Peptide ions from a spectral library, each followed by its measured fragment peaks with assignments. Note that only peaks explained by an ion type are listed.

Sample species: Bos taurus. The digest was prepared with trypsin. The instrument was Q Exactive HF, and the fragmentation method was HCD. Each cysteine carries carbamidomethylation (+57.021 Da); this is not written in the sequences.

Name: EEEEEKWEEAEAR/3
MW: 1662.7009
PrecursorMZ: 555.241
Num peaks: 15
159.091 56 immonium W
175.119 35 y1
231.097 42 a2
240.134 51 int EK-H2O
241.082 100 b2-H2O
246.156 81 y2
258.146 11 int EK
259.092 42 b2
370.125 25 b3-H2O
375.198 37 y3
446.236 61 y4
557.269 14 y5-H2O
575.279 79 y5
704.326 55 y6
890.393 58 y7
Certainty: 99%